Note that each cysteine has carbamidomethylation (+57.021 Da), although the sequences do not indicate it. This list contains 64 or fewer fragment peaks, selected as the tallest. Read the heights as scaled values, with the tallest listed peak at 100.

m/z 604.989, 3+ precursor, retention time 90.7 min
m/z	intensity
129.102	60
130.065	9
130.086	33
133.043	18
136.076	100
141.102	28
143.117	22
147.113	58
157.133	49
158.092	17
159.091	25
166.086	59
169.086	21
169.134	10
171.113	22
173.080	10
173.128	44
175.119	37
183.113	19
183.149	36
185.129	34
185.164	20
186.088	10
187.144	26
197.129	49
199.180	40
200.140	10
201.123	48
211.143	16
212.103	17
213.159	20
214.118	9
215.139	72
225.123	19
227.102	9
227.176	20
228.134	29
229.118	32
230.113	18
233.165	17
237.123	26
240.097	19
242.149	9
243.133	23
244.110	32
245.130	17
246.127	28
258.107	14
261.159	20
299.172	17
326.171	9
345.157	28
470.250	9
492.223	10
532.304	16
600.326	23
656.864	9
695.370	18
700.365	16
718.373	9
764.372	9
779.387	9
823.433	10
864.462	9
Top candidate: VLAQIYDAPFYAINSK (low, 45%); alternatively VLAQLYDAPFYAINSK (low, 45%)
I/L variants: identical fragment masses.
Explained peaks, assuming the first:
mz,ion
136.076,imm(Y)
129.102,y1-H2O+
166.086,y3-NH3++
147.113,y1+
130.086,y1-NH3+
213.159,b2+
185.164,a2+
695.370,y6+
299.172,int AIN
532.304,y5+
470.250,y8++

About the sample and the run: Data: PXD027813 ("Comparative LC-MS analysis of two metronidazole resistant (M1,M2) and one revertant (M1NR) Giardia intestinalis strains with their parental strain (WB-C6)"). Sample species: Giardia lamblia ATCC 50803. Proteomic comparison of two UV-mutagenesis-derived, in vitro selected metronidazole-resistant Giardia intestinalis lines (M1, M2) and a spontaneous sensitive revertant (M1NR) with their parental line WB-C6, to find changes underlying metronidazole resistance. Four replicates per line were grown without metronidazole; M1 was also grown with 20 µM metronidazole. Conditions of this sample: material: trophozoite cells; medium: TYI-S-33; strain: WB-C6; genotype: parental, metronidazole sensitive. enzyme=trypsin. For these measurements the instrument was Q Exactive Plus and fragmentation was done by HCD.